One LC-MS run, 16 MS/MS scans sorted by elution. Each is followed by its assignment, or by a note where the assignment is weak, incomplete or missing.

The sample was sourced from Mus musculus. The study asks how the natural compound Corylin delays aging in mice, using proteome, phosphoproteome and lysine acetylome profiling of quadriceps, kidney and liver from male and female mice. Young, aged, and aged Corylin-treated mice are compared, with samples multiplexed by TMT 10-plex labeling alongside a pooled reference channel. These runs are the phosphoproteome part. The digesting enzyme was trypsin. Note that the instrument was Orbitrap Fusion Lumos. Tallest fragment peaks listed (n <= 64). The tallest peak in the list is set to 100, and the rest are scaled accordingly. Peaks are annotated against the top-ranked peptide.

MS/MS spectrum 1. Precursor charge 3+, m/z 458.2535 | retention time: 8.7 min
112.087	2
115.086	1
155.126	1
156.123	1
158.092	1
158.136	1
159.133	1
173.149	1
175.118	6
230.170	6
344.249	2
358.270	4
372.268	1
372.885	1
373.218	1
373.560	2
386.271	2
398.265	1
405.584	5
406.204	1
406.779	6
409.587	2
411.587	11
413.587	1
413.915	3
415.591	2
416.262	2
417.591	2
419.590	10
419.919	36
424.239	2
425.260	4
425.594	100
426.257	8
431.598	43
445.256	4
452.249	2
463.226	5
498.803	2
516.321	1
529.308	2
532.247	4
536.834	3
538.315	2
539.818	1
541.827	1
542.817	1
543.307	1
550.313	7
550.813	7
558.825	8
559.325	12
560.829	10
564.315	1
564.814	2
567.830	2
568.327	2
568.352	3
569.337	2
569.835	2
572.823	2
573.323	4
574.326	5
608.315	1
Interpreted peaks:
- 175.12: y1
- 406.20: y4
- 463.23: y5
- 386.27: b1
- 372.27: b2(2+)
- 158.09: y1-NH3
- 532.25: y6-H3PO4
- 445.26: y7-H3PO4(2+)
- 406.78: b3-H3PO4(2+)
- 425.59: precursor-H3PO4(3+)
- 452.25: precursor-H2O(3+)
- 112.09: imm R-NH3
- 230.17: intact tag
Rank 1: [TMT6plex]-RK[TMT6plex]S[Phospho]GSGSR (0.98)
Calculated mass: 1371.7390 Da; Matched intensity: 38%

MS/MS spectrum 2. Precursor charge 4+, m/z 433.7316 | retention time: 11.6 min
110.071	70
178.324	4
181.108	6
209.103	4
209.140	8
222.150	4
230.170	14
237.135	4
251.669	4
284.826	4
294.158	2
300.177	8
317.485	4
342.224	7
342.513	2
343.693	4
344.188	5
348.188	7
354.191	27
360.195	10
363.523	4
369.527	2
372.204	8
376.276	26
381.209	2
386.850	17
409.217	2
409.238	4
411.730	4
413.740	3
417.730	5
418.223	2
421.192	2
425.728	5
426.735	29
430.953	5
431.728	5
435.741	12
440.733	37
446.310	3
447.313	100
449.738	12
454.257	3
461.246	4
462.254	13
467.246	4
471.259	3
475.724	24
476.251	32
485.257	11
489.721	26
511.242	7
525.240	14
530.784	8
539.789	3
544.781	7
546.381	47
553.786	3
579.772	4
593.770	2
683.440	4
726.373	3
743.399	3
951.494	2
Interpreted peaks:
- 376.28: y1
- 447.31: y2
- 546.38: y3
- 683.44: y4
- 342.22: y4(2+)
- 222.15: b2(2+)
- 421.19: b6(2+)
- 489.72: b7(2+)
- 525.24: b8(2+)
- 593.77: b9(2+)
- 300.18: b4-H3PO4(2+)
- 343.69: b5-H3PO4(2+)
- 743.40: b6-H3PO4
- 372.20: b6-H3PO4(2+)
- 440.73: b7-H3PO4(2+)
- 951.49: b8-H3PO4
- 476.25: b8-H3PO4(2+)
- 544.78: b9-H3PO4(2+)
- 409.24: precursor-H3PO4(4+)
- 181.11: internal HA-CO
- 209.10: internal HA
- 209.14: internal HV-CO
- 237.14: internal HV
- 110.07: imm H
- 230.17: intact tag
Rank 1: [TMT6plex]-GRSS[Phospho]SGHAHVAK[TMT6plex] (0.50) / [TMT6plex]-GRS[Phospho]SSGHAHVAK[TMT6plex] (0.40) / [TMT6plex]-GRSSS[Phospho]GHAHVAK[TMT6plex] (0.05)
These differ only in where the modification sits.
Source protein: Aspartate-beta-hydroxylase (Asph, A2AL78)

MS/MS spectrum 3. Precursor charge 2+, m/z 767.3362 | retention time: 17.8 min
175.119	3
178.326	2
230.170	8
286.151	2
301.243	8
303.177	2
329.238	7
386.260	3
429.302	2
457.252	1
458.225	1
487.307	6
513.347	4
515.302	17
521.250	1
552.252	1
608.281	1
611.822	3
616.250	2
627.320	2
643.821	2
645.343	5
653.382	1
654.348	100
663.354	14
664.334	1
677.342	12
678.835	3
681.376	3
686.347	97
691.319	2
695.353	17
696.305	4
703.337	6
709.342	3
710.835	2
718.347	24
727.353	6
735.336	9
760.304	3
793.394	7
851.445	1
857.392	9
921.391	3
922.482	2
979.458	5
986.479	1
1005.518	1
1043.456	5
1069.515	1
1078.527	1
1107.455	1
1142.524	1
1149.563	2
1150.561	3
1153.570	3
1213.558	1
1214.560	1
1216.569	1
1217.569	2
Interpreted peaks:
- 175.12: y1
- 303.18: y2
- 521.25: y4
- 608.28: y5
- 329.24: b1
- 386.26: b2
- 515.30: b3
- 286.15: y2-NH3
- 457.25: y4-CH4SO
- 691.32: y6-CH4SO
- 921.39: y8-H3PO4
- 1107.46: y10-H3PO4
- 681.38: b5-H3PO4
- 986.48: b8-H3PO4
- 301.24: a1
- 487.31: a3
- 718.35: precursor-H3PO4(2+)
- 735.34: precursor-CH4SO(2+)
- 230.17: intact tag
Rank 1: [TMT6plex]-VGEPS[Phospho]M[Oxidation]SAM[Oxidation]QR (0.95)
Calculated mass: 1532.6567 Da; Matched intensity: 23%; Source protein: Alpha-actinin-3 (Actn3, O88990)

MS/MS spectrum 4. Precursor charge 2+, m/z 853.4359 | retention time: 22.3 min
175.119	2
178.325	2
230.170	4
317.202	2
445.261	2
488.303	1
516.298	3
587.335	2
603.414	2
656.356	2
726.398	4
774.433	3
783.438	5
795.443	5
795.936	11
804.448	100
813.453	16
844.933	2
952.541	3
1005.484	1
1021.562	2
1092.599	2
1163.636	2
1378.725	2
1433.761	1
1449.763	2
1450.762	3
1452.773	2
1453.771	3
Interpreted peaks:
- 175.12: y1
- 603.41: y3
- 952.54: y6
- 317.20: b1
- 445.26: b2
- 516.30: b3
- 587.34: b4
- 1021.56: y7-H3PO4
- 1092.60: y8-H3PO4
- 1163.64: y9-H3PO4
- 656.36: b5-H3PO4
- 1005.48: b8-H3PO4
- 488.30: a3
- 804.45: precursor-H3PO4(2+)
- 230.17: intact tag
Rank 1: [TMT6plex]-SQAAS[Phospho]YGEAK[TMT6plex]R (0.99)
Calculated mass: 1704.8602 Da; Matched intensity: 69%; Source protein: Myomesin 2 (Myom2, Q14BI5)

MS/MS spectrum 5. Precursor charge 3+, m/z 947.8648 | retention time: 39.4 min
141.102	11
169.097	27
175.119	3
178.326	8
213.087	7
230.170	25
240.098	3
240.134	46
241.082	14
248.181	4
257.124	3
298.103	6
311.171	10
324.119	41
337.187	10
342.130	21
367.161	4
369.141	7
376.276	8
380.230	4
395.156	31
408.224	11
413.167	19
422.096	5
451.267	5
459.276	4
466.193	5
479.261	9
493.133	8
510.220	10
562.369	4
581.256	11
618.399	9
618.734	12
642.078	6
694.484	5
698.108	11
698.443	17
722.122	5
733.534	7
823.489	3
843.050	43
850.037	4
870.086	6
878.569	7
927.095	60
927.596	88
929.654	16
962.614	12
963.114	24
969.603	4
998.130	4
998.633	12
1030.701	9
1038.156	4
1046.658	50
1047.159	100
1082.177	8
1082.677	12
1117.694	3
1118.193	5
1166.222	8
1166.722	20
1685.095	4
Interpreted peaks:
- 376.28: y1
- 733.53: y2
- 929.65: y4
- 1030.70: y5
- 694.48: y6(2+)
- 1685.10: y9
- 843.05: y9(2+)
- 878.57: y10(2+)
- 927.10: y11(2+)
- 962.61: y12(2+)
- 998.13: y13(2+)
- 1046.66: y14(2+)
- 1082.18: y15(2+)
- 1117.69: y16(2+)
- 1166.22: y17(2+)
- 241.08: b2-H3PO4
- 342.13: b3-H3PO4
- 422.10: b3-H2O
- 413.17: b4-H3PO4
- 493.13: b4-H2O
- 510.22: b5-H3PO4
- 581.26: b6-H3PO4
- 240.13: internal APA
- 311.17: internal APAA
- 337.19: internal PAAP
- 408.22: internal PAAPA
- 479.26: internal PAAPAA
- 823.49: internal PAPAEK[TMT6plex]
- 230.17: intact tag
- 927.60: y11(2+)+i
- 963.11: y12(2+)+i
- 1047.16: y14(2+)+i
- 1082.68: y15(2+)+i
- 1118.19: y16(2+)+i
- 1166.72: y17(2+)+i
Rank 1: [Acetyl]-S[Phospho]ETAPAAPAAPAPAEK[TMT6plex]TPVK[TMT6plex]K[TMT6plex] (0.90) / [Acetyl]-SET[Phospho]APAAPAAPAPAEK[TMT6plex]TPVK[TMT6plex]K[TMT6plex] (0.05)
These differ only in where the modification sits.
Calculated mass: 2840.5657 Da; Matched intensity: 72%; Source protein: Histone H1.4 (H1-4, P43274)

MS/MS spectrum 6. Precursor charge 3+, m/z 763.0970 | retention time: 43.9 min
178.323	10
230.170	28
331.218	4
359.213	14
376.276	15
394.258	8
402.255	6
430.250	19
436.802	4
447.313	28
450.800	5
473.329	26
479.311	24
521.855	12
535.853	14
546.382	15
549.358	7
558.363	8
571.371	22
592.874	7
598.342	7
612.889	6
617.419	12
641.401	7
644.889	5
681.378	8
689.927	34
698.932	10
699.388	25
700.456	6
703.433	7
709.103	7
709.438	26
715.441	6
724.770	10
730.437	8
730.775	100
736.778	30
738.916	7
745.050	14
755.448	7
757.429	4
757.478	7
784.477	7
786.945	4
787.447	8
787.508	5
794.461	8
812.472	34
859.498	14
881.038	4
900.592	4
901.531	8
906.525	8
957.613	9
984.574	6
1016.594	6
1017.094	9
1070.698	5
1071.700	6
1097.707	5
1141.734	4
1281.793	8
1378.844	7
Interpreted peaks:
- 376.28: y1
- 447.31: y2
- 546.38: y3
- 617.42: y4
- 787.51: b3
- 394.26: b3(2+)
- 900.59: b4
- 450.80: b4(2+)
- 957.61: b5
- 479.31: b5(2+)
- 1070.70: b6
- 535.85: b6(2+)
- 1141.73: b7
- 571.37: b7(2+)
- 644.89: b8(2+)
- 700.46: y5-H3PO4
- 757.48: y6-H3PO4
- 901.53: y8-H3PO4
- 1281.79: b9-CH4SO
- 786.95: b12-H3PO4(2+)
- 730.44: precursor-H3PO4(3+)
- 230.17: intact tag
- 1071.70: b6+i
Rank 1: [TMT6plex]-K[TMT6plex]AEIGIAM[Oxidation]GSGT[Phospho]AVAK[TMT6plex] (0.90) / [TMT6plex]-K[TMT6plex]AEIGIAM[Oxidation]GS[Phospho]GTAVAK[TMT6plex] (0.05)
These differ only in where the modification sits.
Calculated mass: 2286.2627 Da; Matched intensity: 31%

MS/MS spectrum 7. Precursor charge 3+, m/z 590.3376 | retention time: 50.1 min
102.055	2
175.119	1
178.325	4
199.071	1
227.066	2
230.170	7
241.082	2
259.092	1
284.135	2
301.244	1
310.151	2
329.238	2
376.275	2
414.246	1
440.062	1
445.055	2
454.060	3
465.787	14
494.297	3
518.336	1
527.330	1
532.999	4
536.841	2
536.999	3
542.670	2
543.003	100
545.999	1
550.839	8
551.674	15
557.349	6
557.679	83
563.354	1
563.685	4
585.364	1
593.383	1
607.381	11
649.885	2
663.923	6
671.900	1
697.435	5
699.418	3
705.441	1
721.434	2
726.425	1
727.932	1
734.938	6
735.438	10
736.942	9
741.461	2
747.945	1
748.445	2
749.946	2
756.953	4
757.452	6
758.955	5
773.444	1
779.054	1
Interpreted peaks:
- 175.12: y1
- 329.24: b1
- 465.79: b4(2+)
- 494.30: b5(2+)
- 550.84: b6(2+)
- 607.38: b7(2+)
- 663.92: b8(2+)
- 741.46: y7-H3PO4
- 671.90: y10-H3PO4(2+)
- 705.44: b9-H3PO4(2+)
- 301.24: a1
- 557.68: precursor-H3PO4(3+)
- 102.06: imm E
- 230.17: intact tag
Rank 1: [TMT6plex]-VEK[TMT6plex]DGLILT[Phospho]SR (0.70) / [TMT6plex]-VEK[TMT6plex]DGLILTS[Phospho]R (0.30)
These differ only in where the modification sits.
Source protein: Parkinson disease protein 7 homolog (Park7, Q99LX0)

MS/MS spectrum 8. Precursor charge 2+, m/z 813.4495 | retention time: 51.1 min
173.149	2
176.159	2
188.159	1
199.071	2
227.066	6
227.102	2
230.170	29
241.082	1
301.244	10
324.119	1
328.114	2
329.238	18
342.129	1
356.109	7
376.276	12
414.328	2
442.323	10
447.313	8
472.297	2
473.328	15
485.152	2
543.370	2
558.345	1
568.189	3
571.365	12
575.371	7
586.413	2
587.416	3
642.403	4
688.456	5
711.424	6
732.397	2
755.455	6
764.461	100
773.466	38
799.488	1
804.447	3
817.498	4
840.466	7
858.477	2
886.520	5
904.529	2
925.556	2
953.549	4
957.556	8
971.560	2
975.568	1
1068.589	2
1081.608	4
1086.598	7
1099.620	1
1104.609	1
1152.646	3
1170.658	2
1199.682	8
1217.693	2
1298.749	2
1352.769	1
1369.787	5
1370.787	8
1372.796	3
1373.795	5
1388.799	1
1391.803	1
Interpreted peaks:
- 376.28: y1
- 447.31: y2
- 575.37: y3
- 688.46: y4
- 817.50: y5
- 329.24: b1
- 442.32: b2
- 571.37: b3
- 642.40: b4
- 558.35: y3-NH3
- 799.49: y5-H2O
- 886.52: y6-H3PO4
- 957.56: y7-H3PO4
- 1086.60: y8-H3PO4
- 1199.68: y9-H3PO4
- 711.42: b5-H3PO4
- 840.47: b6-H3PO4
- 953.55: b7-H3PO4
- 1081.61: b8-H3PO4
- 1152.65: b9-H3PO4
- 301.24: a1
- 414.33: a2
- 543.37: a3
- 764.46: precursor-H3PO4(2+)
- 804.45: precursor-H2O(2+)
- 230.17: intact tag
Rank 1: [TMT6plex]-VIEAS[Phospho]EIQAK[TMT6plex] (0.99)
Calculated mass: 1624.8843 Da; Matched intensity: 66%

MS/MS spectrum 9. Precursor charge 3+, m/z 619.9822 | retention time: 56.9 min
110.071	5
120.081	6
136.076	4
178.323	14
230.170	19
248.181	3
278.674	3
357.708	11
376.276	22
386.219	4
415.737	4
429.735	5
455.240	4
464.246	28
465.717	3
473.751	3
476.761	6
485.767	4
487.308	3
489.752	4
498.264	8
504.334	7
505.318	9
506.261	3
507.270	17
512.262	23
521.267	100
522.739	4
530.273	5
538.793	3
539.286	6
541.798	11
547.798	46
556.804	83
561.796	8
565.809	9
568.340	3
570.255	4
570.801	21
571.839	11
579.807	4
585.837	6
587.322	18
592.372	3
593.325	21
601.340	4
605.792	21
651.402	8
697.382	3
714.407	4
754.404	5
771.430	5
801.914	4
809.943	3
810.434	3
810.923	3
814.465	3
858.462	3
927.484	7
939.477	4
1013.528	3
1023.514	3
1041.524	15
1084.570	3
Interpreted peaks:
- 376.28: y1
- 504.33: y2
- 651.40: y3
- 814.47: y4
- 465.72: b5(2+)
- 522.74: b6(2+)
- 487.31: y2-NH3
- 278.67: b3-H3PO4(2+)
- 473.75: b6-H3PO4(2+)
- 587.32: precursor-H3PO4(3+)
- 120.08: imm F
- 136.08: imm Y
- 230.17: intact tag
Rank 1: [TMT6plex]-TRS[Phospho]FENYFQK[TMT6plex] (0.60) / [TMT6plex]-T[Phospho]RSFENYFQK[TMT6plex] (0.30)
These differ only in where the modification sits.
Source protein: Isoform 3 of Titin (Ttn, A2ASS6-3)

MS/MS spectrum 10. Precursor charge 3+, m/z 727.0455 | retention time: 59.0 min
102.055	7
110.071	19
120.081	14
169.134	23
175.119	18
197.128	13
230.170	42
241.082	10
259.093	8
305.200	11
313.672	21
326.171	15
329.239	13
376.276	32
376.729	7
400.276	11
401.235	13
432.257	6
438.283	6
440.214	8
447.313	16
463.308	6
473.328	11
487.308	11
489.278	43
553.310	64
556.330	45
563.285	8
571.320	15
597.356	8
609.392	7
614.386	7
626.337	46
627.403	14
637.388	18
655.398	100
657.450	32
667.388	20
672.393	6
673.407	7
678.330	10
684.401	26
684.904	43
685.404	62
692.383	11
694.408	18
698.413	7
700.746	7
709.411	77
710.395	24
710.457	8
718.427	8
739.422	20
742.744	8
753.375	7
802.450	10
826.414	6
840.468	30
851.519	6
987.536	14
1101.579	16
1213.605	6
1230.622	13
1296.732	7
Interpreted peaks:
- 175.12: y1
- 432.26: y4
- 489.28: y5
- 626.34: y6
- 313.67: y6(2+)
- 739.42: y7
- 840.47: y8
- 987.54: y9
- 1101.58: y10
- 1230.62: y11
- 329.24: b1
- 400.28: b2
- 487.31: b3
- 753.38: b5
- 1213.61: y11-NH3
- 556.33: b4-H3PO4
- 655.40: b5-H3PO4
- 851.52: b7-H3PO4
- 326.17: internal PVE
- 440.21: internal PVEN
- 102.06: imm E
- 110.07: imm H
- 120.08: imm F
- 230.17: intact tag
Rank 1: [TMT6plex]-VASS[Phospho]VPVENFTIHGGLSR (0.98)
Calculated mass: 2178.1037 Da; Matched intensity: 43%; Source protein: 2-oxoglutarate dehydrogenase complex component E1 (Ogdh, Q60597)

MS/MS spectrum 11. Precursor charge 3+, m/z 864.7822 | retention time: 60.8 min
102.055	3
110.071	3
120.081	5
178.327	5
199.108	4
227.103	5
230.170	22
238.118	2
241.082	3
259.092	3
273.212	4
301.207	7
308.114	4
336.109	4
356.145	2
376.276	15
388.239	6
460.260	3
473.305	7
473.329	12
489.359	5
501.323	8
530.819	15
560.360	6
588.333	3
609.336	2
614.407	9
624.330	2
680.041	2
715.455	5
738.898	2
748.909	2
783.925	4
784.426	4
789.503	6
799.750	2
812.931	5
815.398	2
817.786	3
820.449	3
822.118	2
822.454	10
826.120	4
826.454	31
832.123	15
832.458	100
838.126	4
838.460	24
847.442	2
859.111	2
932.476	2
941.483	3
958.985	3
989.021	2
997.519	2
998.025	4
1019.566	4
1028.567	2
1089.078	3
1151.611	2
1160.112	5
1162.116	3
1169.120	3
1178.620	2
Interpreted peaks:
- 376.28: y1
- 489.36: y2
- 789.50: y6
- 473.31: y7(2+)
- 530.82: y8(2+)
- 588.33: y9(2+)
- 738.90: y12(2+)
- 301.21: b1
- 388.24: b2
- 501.32: b3
- 614.41: b4
- 715.46: b5
- 997.52: y17-H3PO4(2+)
- 273.21: a1
- 473.33: a3
- 832.12: precursor-H3PO4(3+)
- 859.11: precursor-NH3(3+)
- 102.06: imm E
- 120.08: imm F
- 230.17: intact tag
- 998.03: y17-H3PO4(2+)+i
Rank 1: [TMT6plex]-ASILTS[Phospho]SFTAEDDRGGSVIK[TMT6plex] (0.55) / [TMT6plex]-ASILTSS[Phospho]FTAEDDRGGSVIK[TMT6plex] (0.40)
These differ only in where the modification sits.
Source protein: Serine/threonine-protein kinase Nek3 (Nek3, Q9R0A5)

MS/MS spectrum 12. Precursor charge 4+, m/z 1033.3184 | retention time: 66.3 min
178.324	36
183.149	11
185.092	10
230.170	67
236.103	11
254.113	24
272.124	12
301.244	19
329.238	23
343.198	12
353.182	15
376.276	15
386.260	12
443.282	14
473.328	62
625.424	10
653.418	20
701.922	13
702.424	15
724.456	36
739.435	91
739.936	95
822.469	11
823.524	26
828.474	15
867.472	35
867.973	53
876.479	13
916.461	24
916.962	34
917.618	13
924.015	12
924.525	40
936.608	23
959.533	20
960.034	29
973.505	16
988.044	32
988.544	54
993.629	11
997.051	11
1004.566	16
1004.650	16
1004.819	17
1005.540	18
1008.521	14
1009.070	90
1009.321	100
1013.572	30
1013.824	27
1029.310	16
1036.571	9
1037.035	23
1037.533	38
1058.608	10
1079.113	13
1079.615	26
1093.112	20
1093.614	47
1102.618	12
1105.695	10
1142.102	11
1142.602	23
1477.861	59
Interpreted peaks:
- 376.28: y1
- 473.33: y2
- 917.62: y4
- 1004.65: y5
- 1105.70: y6
- 1477.86: y10
- 739.44: y10(2+)
- 924.53: y14(2+)
- 329.24: b1
- 386.26: b2
- 443.28: b3
- 653.42: b5
- 724.46: b6
- 823.52: b7
- 936.61: b8
- 993.63: b9
- 916.46: b16(2+)
- 1008.52: b18(2+)
- 1037.04: b19(2+)
- 1142.10: b21(2+)
- 701.92: b13-H3PO4(2+)
- 867.47: b16-H3PO4(2+)
- 924.02: b17-H3PO4(2+)
- 959.53: b18-H3PO4(2+)
- 988.04: b19-H3PO4(2+)
- 1036.57: b20-H3PO4(2+)
- 1093.11: b21-H3PO4(2+)
- 301.24: a1
- 625.42: a5
- 185.09: internal PS
- 254.11: internal PSS-H2O
- 272.12: internal PSS
- 230.17: intact tag
- 702.42: b13-H3PO4(2+)+i
- 739.94: y10(2+)+i
- 867.97: b16-H3PO4(2+)+i
- 916.96: b16(2+)+i
- 960.03: b18-H3PO4(2+)+i
- 988.54: b19-H3PO4(2+)+i
- 1037.53: b19(2+)+i
- 1093.61: b21-H3PO4(2+)+i
- 1142.60: b21(2+)+i
Rank 1: [TMT6plex]-VGGPLAVLGPSRS[Phospho]SEDLAGPLPSSVPSSTTSSK[TMT6plex]PK[TMT6plex] (0.55) / [TMT6plex]-VGGPLAVLGPS[Phospho]RSSEDLAGPLPSSVPSSTTSSK[TMT6plex]PK[TMT6plex] (0.35) / [TMT6plex]-VGGPLAVLGPSRSS[Phospho]EDLAGPLPSSVPSSTTSSK[TMT6plex]PK[TMT6plex] (0.05)
These differ only in where the modification sits.
Source protein: SH2B adapter protein 1 (Sh2b1, Q91ZM2)

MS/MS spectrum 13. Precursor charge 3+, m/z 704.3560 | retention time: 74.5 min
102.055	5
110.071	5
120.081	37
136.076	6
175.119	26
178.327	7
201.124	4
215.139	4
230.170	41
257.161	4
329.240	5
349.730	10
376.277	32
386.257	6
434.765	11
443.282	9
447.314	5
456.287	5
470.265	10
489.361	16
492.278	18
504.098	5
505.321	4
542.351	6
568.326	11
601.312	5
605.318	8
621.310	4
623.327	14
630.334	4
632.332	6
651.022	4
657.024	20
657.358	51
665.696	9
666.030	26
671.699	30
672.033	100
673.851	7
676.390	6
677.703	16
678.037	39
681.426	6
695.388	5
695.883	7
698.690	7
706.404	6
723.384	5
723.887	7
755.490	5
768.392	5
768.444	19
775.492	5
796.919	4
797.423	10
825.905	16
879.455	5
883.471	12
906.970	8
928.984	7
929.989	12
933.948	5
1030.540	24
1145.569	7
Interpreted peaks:
- 175.12: y1
- 568.33: y4
- 768.44: y6
- 883.47: y7
- 1030.54: y8
- 1145.57: y9
- 329.24: b1
- 443.28: b2
- 542.35: b3
- 349.73: b4(2+)
- 257.16: y2-NH3
- 681.43: b4-NH3
- 434.77: b6-H3PO4(2+)
- 492.28: b7-H3PO4(2+)
- 623.33: b9-H3PO4(2+)
- 673.85: b10-H3PO4(2+)
- 723.38: b11-H3PO4(2+)
- 796.92: b12-H3PO4(2+)
- 671.70: precursor-H3PO4(3+)
- 120.08: imm F
- 230.17: intact tag
- 723.89: b11-H3PO4(2+)+i
Rank 1: [TMT6plex]-VNVRTS[Phospho]DFDTVFFVR (0.75) / [TMT6plex]-VNVRT[Phospho]SDFDTVFFVR (0.25)
These differ only in where the modification sits.
Source protein: Myosin-binding protein C, fast-type (Mybpc2, Q5XKE0)

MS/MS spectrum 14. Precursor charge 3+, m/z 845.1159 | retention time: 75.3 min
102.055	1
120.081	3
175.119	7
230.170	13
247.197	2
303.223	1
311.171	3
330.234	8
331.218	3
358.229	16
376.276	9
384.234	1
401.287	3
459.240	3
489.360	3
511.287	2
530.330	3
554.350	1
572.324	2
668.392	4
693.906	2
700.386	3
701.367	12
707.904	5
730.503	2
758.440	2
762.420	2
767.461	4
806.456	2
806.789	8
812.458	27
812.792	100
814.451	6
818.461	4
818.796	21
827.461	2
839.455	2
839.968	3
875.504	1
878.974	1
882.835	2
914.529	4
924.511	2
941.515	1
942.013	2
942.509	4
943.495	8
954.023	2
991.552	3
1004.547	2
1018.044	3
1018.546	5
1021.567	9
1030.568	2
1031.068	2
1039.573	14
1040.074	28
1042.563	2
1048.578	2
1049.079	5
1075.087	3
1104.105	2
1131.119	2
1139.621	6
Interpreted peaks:
- 175.12: y1
- 401.29: y3
- 530.33: y4
- 758.44: y6
- 358.23: b1
- 554.35: b3
- 668.39: b4
- 767.46: b5
- 914.53: b6
- 707.90: b11(2+)
- 827.46: y7-H3PO4
- 924.51: y8-H3PO4
- 1021.57: y9-H3PO4
- 511.29: y9-H3PO4(2+)
- 941.52: y17-H3PO4(2+)
- 1039.57: y19-H3PO4(2+)
- 1018.04: b17-H3PO4(2+)
- 1131.12: b19-H3PO4(2+)
- 330.23: a1
- 812.46: precursor-H3PO4(3+)
- 311.17: internal PVN
- 102.06: imm E
- 120.08: imm F
- 230.17: intact tag
- 942.01: y17-H3PO4(2+)+i
- 942.51: y17-H3PO4(2+)+2i
- 1018.55: b17-H3PO4(2+)+i
- 1040.07: y19-H3PO4(2+)+i
Rank 1: [TMT6plex]-QPVNVFLSSGRPPS[Phospho]VEELLR (0.95)
Calculated mass: 2532.3304 Da; Matched intensity: 43%; Source protein: NHS-like protein 2 (Nhsl2, B1AXH1)

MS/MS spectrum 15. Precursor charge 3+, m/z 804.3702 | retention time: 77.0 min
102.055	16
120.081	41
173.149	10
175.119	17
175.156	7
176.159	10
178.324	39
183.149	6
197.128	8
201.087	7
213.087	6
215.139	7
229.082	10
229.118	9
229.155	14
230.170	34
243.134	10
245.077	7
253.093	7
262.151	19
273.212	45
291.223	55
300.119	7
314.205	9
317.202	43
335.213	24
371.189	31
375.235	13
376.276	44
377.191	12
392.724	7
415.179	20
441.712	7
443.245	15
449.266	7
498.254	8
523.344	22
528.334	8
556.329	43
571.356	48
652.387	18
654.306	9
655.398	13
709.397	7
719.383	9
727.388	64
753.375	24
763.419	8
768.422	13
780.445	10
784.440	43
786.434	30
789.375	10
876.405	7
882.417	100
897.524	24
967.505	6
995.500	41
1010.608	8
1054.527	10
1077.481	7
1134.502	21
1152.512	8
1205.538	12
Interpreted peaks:
- 175.12: y1
- 262.15: y2
- 375.24: y3
- 571.36: y5
- 317.20: b1
- 654.31: b4
- 753.38: b5
- 882.42: b6
- 995.50: b7
- 789.38: y7-H3PO4
- 876.41: y8-H3PO4
- 1077.48: y11-H3PO4
- 1134.50: y12-H3PO4
- 1205.54: y13-H3PO4
- 443.25: b3-H3PO4
- 556.33: b4-H3PO4
- 655.40: b5-H3PO4
- 784.44: b6-H3PO4
- 897.52: b7-H3PO4
- 1010.61: b8-H3PO4
- 967.51: a7
- 197.13: internal PV
- 215.14: internal EL-CO
- 229.12: internal VE
- 243.13: internal EL
- 102.06: imm E
- 230.17: intact tag
Rank 1: [TMT6plex]-SGS[Phospho]IVELLAGGGSSC[Methylthio]S[Phospho]PVLSR (0.90) / [TMT6plex]-SGS[Phospho]IVELLAGGGSS[Phospho]C[Methylthio]SPVLSR (0.05)
These differ only in where the modification sits.
Calculated mass: 2410.0878 Da; Matched intensity: 48%; Source protein: Huntingtin (Htt, P42859)

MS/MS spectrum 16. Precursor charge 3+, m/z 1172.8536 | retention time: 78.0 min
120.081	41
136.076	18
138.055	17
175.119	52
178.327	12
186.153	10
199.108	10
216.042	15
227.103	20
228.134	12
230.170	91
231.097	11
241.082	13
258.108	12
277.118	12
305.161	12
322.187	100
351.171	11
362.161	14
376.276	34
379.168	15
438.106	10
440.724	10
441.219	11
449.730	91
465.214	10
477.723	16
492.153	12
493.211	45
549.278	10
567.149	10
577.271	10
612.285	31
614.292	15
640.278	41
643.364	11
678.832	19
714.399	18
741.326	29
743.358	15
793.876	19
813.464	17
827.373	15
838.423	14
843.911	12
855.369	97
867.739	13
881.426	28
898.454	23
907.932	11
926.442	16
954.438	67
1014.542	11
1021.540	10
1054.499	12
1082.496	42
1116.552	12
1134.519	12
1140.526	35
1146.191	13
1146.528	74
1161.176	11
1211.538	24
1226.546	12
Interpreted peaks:
- 175.12: y1
- 322.19: y2
- 614.29: y4
- 898.45: y6
- 449.73: y6(2+)
- 678.83: y10(2+)
- 743.36: y11(2+)
- 793.88: y12(2+)
- 907.93: y14(2+)
- 379.17: b1
- 493.21: b2
- 640.28: b3
- 741.33: b4
- 855.37: b5
- 954.44: b6
- 1082.50: b7
- 1211.54: b8
- 305.16: y2-NH3
- 881.43: y6-NH3
- 440.72: y6-H2O(2+)
- 441.22: y6-NH3(2+)
- 1226.55: y9-NH3
- 351.17: a1
- 465.21: a2
- 612.29: a3
- 827.37: a5
- 926.44: a6
- 1054.50: a7
- 228.13: internal VQ
- 231.10: internal ET
- 258.11: internal QE
- 277.12: internal FE
- 492.15: internal TY[Phospho]F
- 577.27: internal QRYE
- 120.08: imm F
- 136.08: imm Y
- 216.04: imm Y(ph)
- 230.17: intact tag
Rank 1: [TMT6plex]-C[Methylthio]NFTNVQETY[Phospho]FEVTELTEDQRYEFR (0.55) / [TMT6plex]-C[Methylthio]NFTNVQET[Phospho]YFEVTELTEDQRYEFR (0.40)
These differ only in where the modification sits.
Source protein: Titin (Ttn, A2ASS6)